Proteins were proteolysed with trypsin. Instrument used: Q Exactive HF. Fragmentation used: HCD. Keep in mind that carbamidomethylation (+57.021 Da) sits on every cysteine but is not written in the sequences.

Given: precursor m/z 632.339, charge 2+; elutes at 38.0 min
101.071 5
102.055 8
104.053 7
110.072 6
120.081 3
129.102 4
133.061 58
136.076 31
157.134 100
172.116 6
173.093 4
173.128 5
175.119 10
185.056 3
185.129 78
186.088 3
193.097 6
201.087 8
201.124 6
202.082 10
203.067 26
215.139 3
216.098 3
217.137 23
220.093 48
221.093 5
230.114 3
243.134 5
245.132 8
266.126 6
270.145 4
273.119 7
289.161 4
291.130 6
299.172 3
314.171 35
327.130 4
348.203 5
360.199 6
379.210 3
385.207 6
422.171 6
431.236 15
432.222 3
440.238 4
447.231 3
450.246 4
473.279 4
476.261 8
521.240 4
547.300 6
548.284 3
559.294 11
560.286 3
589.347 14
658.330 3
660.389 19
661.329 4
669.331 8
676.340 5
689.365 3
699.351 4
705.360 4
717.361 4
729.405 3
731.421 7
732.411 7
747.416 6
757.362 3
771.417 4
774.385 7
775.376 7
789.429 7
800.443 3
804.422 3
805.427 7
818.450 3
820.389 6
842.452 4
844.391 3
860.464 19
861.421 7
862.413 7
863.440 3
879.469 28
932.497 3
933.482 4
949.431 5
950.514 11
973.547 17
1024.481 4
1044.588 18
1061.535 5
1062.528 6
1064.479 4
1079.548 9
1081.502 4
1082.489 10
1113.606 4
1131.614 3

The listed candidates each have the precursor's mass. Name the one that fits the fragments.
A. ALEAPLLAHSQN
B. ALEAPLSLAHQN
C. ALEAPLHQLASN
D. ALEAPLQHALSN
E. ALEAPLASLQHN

C, that is, ALEAPLHQLASN. The number of matched b and y ions is 10 for A, 10 for B, 16 for C, 13 for D and 10 for E.

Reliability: confident
Peak identities: imm Q 101.071 | imm E 102.055 | imm H 110.072 | y1 133.061 | a2 157.134 | int EA-CO 173.093 | b2 185.129 | int EA 201.087 | y2-H2O 202.082 | y2-NH3 203.067 | int LE-CO 215.139 | y2 220.093 | int LE 243.134 | int HQ 266.126 | y3-H2O 273.119 | y3 291.130 | b3 314.171 | int PLH 348.203 | int LHQ 379.210 | b4 385.207 | y8-H2O²⁺ 431.236 | y8²⁺ 440.238 | int HQLA 450.246 | int PLHQ 476.261 | int PLHQL 589.347 | y6 669.331 | b7 732.411 | b8-H2O 842.452 | b8 860.464 | y8 879.469 | y9-H2O 932.497 | y9-NH3 933.482 | y9 950.514 | b9 973.547 | b10 1044.588 | y10-H2O 1061.535 | y10-NH3 1062.528 | y10 1079.548 | b11-H2O 1113.606 | b11 1131.614